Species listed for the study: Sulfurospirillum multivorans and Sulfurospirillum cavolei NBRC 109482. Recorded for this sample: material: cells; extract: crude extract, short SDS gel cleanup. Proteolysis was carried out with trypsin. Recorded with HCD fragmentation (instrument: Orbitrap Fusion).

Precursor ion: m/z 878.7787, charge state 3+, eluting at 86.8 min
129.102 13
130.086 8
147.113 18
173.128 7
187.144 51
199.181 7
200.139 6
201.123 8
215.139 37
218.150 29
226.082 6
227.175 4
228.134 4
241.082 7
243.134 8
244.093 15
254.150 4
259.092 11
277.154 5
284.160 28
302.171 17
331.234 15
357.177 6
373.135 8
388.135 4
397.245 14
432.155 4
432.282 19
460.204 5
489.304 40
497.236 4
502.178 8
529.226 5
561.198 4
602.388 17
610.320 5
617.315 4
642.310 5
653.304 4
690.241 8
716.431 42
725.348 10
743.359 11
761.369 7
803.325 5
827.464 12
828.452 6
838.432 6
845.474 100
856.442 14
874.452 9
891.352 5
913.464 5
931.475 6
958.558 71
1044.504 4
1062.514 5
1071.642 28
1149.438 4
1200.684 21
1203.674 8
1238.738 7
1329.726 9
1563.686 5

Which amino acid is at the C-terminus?
Lysine, i.e. K.

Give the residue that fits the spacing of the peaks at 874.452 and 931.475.
The gap amounts to 57.023; the matching residue is glycine (G) at residue mass 57.021.

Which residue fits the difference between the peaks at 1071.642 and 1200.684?
A residue mass of 129.043, that of glutamate (E), matches the observed gap of 129.042.

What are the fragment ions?
845.474 (y8), 958.558 (y9), 187.144 (a2), 716.431 (y7), 489.304 (y5), 215.139 (b2), 218.150 (y2), 1071.642 (y10), 284.160 (b3-18), 1200.684 (y11), 432.282 (y4), 147.113 (y1), 602.388 (y6), 302.171 (b3), 331.234 (y3), 244.093 (internal NE), 856.442 (b9-18), 397.245 (b4-18), 129.102 (y1-18), 827.464 (y8-18), 259.092 (internal EE), 743.359 (b8-18), 874.452 (b9), 1329.726 (y12), 243.134 (internal EL), 373.135 (internal NEE), 502.178 (internal NEEE), 130.086 (y1-17), 201.123 (y2-17), 199.181 (internal LI-28), 761.369 (b8), 241.082 (internal EE-18), 931.475 (b10), 357.177 (internal IEN), 200.139 (y2-18), 226.082 (internal NE-18), 828.452 (y8-17), 913.464 (b10-18), 1563.686 (b15), 1062.514 (b11), 227.175 (internal LI), 617.315 (b6), 432.155 (internal GMNE), 1044.504 (b11-18), 388.135 (internal EEE), 228.134 (internal NL)

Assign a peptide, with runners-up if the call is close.
TLSISDSGIGMNEEELIENLGTIAK (0.99)

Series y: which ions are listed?
y1, y2, y3, y4, y5, y6, y7, y8, y9, y10, y11 and y12.

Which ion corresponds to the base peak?
What appears at m/z 845.474 is y8, namely the last 8 residues (ENLGTIAK), charge 1+.